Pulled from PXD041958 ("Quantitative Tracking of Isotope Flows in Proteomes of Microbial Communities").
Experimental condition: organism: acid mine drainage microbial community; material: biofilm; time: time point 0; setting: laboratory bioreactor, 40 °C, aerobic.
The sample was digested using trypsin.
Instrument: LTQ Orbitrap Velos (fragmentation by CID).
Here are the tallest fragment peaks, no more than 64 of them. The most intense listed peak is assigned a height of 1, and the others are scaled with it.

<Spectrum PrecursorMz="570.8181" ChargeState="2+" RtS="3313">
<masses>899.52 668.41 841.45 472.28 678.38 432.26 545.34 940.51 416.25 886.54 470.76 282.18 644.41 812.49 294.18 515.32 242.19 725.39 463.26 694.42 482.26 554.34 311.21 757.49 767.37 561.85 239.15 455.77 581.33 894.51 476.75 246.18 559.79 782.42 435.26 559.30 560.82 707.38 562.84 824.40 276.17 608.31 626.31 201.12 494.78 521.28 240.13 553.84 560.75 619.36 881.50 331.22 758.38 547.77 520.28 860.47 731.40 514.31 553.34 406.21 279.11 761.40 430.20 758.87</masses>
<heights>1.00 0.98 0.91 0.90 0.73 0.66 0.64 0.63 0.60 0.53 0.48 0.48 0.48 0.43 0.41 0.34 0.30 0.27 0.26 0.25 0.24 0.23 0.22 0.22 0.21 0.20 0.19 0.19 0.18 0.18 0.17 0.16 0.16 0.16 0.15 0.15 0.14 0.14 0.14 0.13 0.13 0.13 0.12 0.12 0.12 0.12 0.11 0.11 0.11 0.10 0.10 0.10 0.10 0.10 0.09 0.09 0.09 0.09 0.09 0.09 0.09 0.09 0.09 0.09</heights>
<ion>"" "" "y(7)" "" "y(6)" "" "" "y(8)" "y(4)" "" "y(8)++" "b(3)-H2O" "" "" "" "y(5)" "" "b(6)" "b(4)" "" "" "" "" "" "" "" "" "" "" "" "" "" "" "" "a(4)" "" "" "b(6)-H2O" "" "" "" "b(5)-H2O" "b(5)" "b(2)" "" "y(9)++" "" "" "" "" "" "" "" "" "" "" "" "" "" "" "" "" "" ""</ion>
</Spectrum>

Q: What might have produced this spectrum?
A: VTVYYVPATK (99%)

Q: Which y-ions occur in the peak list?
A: y4, y5, y6, y7, y8 and y9.

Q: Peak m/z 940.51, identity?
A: The signal at m/z 940.51 is annotated y(8): the last 8 residues (VYYVPATK), charge 1+.

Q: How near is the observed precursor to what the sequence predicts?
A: -0.9 ppm, based on a calculated m/z of 570.8186.